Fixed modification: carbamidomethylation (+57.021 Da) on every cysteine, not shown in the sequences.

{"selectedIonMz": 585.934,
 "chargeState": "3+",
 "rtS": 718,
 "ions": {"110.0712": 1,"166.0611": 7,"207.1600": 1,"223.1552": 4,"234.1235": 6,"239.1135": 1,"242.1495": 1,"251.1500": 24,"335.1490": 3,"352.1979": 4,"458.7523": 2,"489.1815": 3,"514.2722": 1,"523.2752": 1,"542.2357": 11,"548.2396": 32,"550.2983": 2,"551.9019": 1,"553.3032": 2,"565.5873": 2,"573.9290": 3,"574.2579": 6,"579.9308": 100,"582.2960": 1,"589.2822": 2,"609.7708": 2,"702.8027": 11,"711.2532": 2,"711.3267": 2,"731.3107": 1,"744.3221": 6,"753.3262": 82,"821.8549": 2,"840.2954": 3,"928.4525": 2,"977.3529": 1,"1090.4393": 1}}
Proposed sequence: IHTGEKLHECSECR [99%]
Chemical formula: C70H114N24O25S2
Calculated mass: 1754.7828 Da
Share of listed intensity explained: 86%
Backbone bonds with an ion: 9 of 13
Measured neutral mass: 1754.780 Da
Explained peaks:
| m/z | ion |
|---|---|
| 335.1490 | y2 |
| 711.2532 | y5 |
| 840.2954 | y6 |
| 977.3529 | y7 |
| 489.1815 | y7 2+ |
| 1090.4393 | y8 |
| 609.7708 | y9 2+ |
| 702.8027 | y11 2+ |
| 753.3262 | y12 2+ |
| 821.8549 | y13 2+ |
| 548.2396 | y13 3+ |
| 251.1500 | b2 |
| 352.1979 | b3 |
| 458.7523 | b8 2+ |
| 523.2752 | b9 2+ |
| 711.3267 | b12 2+ |
| 744.3221 | y12-H2O 2+ |
| 514.2722 | b9-H2O 2+ |
| 223.1552 | a2 |
| 579.9308 | prec-H2O 3+ |
| 239.1135 | internal-HT |
| 110.0712 | H immonium |

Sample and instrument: Sample conditions: run type: standard. Precursor fragmentation: HCD. Material: synthetic peptides.